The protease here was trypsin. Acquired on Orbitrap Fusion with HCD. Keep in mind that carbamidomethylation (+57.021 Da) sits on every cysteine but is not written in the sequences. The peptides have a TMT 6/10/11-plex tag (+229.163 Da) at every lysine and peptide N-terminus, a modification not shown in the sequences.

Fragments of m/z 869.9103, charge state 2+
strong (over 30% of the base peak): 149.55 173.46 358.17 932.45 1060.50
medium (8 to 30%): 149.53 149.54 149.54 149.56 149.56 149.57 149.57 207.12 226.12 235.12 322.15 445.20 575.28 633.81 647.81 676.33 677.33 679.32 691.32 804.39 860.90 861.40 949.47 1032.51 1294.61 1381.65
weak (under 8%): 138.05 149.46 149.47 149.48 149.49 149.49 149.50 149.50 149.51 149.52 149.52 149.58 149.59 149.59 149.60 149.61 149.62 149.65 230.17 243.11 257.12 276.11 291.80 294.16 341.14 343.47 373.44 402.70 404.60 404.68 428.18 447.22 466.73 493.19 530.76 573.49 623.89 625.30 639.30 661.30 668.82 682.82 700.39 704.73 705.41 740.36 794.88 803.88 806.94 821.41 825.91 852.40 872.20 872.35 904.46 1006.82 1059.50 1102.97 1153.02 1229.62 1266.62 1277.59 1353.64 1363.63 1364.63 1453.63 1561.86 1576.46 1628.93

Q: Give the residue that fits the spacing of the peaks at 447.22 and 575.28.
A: The spacing of 128.06 matches glutamine (Q), whose residue mass is 128.06.

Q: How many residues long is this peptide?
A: 13 residues in total.

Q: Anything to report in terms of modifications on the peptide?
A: No.

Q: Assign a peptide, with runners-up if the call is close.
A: GCQTQQQPHSPQN
Chance of being right: 99%

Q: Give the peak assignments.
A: y3 +PQN 358.17, y4 +S 445.20, y6 +PH 679.32, b2 +GC 447.22, b3 +Q 575.28, b4 +T 676.33, b5 +Q 804.39, b6 +Q 932.45, b7 +Q 1060.50, b9 +PH 1294.61, b9++ 647.81, b10 +S 1381.65, b10++ 691.32, b12++ +PQ 803.88, y2-H2O 243.11, y3-NH3 341.14, y4-NH3 428.18, y6-H2O 661.30, b9-NH3 1277.59, b9-NH3++ 639.30, b10-H2O 1363.63, b10-NH3 1364.63, b10-NH3++ 682.82, b12-H2O++ 794.88, a6 904.46, a7 1032.51, a9 1266.62, a10 1353.64, p-H2O++ 860.90, p-NH3++ 861.40, int PHS 322.15, cleaved tag 230.17